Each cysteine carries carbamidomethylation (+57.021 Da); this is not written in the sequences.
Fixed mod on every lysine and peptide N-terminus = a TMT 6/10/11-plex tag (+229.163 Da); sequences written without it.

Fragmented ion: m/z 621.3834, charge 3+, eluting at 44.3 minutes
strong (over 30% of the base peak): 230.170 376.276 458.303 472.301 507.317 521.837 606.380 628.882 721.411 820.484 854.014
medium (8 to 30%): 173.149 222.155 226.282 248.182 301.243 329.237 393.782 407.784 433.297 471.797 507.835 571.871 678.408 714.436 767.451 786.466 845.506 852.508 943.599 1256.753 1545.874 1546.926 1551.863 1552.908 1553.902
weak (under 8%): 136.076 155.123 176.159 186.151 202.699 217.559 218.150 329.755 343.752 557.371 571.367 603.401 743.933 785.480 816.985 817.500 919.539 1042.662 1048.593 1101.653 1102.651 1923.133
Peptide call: VKQEVVDVMK 0.99
Precursor error: -1.7 ppm
Explained intensity: 63%
Bond coverage: 9 of 9
Precursor neutral mass: 1861.128 Da
Stretches of unproven order: none
Ions assigned: 230.17 intact tag, 301.24 a(1), 329.24 b(1), 343.75 b(2) 2+, 376.28 y(1), 407.78 b(3) 2+, 472.30 b(4) 2+, 507.32 y(2), 521.84 b(5) 2+, 571.37 b(6) 2+, 571.87 b(6) 2+ isotope, 606.38 y(3), 628.88 b(7) 2+, 678.41 b(8) 2+, 714.44 int. KQEV, 721.41 y(4), 743.93 b(9) 2+, 767.45 y(9) 2+, 820.48 y(5), 919.54 y(6), 943.60 b(4), 1042.66 b(5), 1048.59 y(7), 1256.75 b(7)

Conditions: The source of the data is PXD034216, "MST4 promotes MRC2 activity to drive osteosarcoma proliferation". The biological source of the sample is Homo sapiens. Conditions of this sample: strain: SaOS-2; material: osteosarcoma cells; tmt mix: MST4 overexpression and empty vector control, three replicates each. The peptides result from digestion with trypsin. The instrument in this experiment was Orbitrap Fusion; ions were fragmented by HCD.